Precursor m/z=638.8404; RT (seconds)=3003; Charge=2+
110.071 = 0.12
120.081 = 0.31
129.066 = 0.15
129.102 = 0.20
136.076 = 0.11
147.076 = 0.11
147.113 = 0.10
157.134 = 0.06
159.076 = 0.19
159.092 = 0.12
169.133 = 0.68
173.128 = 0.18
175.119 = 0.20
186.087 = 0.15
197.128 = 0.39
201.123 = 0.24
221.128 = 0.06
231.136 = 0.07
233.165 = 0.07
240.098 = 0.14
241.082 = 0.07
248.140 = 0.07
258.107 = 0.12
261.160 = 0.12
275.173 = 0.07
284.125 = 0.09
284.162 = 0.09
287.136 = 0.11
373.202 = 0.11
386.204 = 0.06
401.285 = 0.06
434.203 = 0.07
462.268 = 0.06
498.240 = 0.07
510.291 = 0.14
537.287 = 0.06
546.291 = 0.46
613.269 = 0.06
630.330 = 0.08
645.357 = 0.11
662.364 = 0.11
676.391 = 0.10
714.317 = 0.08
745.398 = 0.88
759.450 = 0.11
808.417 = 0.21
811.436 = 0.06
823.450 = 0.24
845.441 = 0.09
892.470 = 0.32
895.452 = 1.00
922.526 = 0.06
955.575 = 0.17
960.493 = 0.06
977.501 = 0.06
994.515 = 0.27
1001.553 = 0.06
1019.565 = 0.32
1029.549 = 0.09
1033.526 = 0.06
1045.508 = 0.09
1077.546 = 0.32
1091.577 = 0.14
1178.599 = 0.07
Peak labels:
m/z 175.12: y1
m/z 676.39: y6
m/z 823.45: y7
m/z 922.53: y8
m/z 1019.57: y9
m/z 510.29: y9++
m/z 258.11: b2
m/z 759.45: y7-CH4SO
m/z 955.58: y9-CH4SO
m/z 240.10: b2-H2O
m/z 241.08: b2-NH3
m/z 630.33: p-NH3++
m/z 120.08: imm(F)
Candidate sequences: {"EQPVFALM[Oxidation]GLR": "very high, 99%"}
PTMs: oxidation on M8; Chemical formula: C57H93N15O16S; Calculated monoisotopic mass: 1275.6645 Da; Mass error: +1.3 ppm; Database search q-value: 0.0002; Order taken from the database: E1-Q2, A6-L10
Probably co-isolated: VTGQFPWSSLR/2 at m/z 639.34, with b2 201.12, b4 386.20, y4 462.27, y6 745.40, y7 892.47, y9 1077.55, y10 1178.60

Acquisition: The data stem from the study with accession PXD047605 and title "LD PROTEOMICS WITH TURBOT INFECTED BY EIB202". The sample analysed here came from Scophthalmus maximus. Sample details: material: liver lipid droplets; time: 48 hours post-injection; treatment: PBS injection (control). Proteins were cut into peptides with trypsin. The mass spectrometer used was Q Exactive HF, with HCD as the fragmentation method.